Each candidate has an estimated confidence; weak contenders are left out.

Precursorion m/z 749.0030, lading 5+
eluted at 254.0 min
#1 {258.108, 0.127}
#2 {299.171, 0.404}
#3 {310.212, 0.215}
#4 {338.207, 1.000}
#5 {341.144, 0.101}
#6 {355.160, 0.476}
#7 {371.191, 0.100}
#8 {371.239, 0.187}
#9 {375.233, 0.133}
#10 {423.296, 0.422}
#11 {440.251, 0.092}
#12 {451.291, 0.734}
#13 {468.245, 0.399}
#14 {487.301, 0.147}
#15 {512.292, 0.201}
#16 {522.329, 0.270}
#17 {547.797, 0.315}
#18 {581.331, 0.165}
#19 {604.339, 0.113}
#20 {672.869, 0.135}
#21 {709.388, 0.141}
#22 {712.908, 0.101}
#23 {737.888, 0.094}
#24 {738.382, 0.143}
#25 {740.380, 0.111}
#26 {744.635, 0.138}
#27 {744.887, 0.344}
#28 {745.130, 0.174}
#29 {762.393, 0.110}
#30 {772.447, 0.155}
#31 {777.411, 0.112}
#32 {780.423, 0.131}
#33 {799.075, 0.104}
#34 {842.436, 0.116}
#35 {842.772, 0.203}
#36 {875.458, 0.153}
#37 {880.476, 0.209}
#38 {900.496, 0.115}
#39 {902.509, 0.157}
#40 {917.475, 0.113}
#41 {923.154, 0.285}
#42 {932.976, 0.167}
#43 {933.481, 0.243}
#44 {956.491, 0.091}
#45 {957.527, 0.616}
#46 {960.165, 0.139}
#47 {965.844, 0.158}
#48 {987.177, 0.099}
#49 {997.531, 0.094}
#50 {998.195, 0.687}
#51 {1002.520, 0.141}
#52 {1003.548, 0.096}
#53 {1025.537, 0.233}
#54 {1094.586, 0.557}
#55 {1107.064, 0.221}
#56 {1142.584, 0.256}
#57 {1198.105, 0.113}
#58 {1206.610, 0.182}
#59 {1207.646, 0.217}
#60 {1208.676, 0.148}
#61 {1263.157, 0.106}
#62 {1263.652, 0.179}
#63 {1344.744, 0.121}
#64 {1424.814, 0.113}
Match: [Gln->pyro-Glu]-QLLLANLPQELLQAYGKDYIEHLHGQFLHSLR
Confidence: 99%
Error: -1.4 ppm; Intensity explained: 74%; Bond coverage: 21 of 31; From protein: 11-beta-hydroxysteroid dehydrogenase type 2 (HSD11B2, P80365); Position in protein: 281-312; Precursor neutral mass: 3739.979 Da; Stretches of unproven order: Q1-L3, N6-L7, E10-L11, G16-K17, Y19-E21, F27-L28, S30-R32
Peak assignments:
| m/z | ion |
|---|---|
| 338.21 | b3 |
| 451.29 | b4 |
| 998.20 | y25+++ |
| 957.53 | y8 |
| 1094.59 | y9 |
| 355.16 | internal-PQE |
| 423.30 | a4 |
| 299.17 | internal-LAN |
| 468.25 | internal-LPQE |
| 547.80 | y9++ |
| 923.15 | y23+++ |
| 522.33 | b5 |
| 1142.58 | y19++ |
| 933.48 | y15++ isotope |
| 1025.54 | y17++ |
| 1107.06 | y18++ |
| 310.21 | a3 |
| 842.77 | y21+++ isotope |
| 512.29 | y4 |
| 1206.61 | y20++ |
| 1263.65 | y21++ isotope |
| 932.98 | y15++ |
| 581.33 | internal-PQELL |
| 965.84 | y24+++ |
| 772.45 | y6 |
| 875.46 | y14++ |
| 738.38 | y18+++ |
| 709.39 | internal-PQELLQ |
| 672.87 | y11++ |
| 375.23 | y3 |
| 258.11 | internal-QE |
| 1344.74 | y11 |
| 842.44 | y21+++ |
| 900.50 | y7 |
| 1198.11 | y20-NH3++ |
| 604.34 | y10++ |
| 1263.16 | y21++ |
| 371.19 | internal-QEL |

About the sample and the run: This sample is of Homo sapiens origin. Enzyme: trypsin. Ions fragmented via HCD.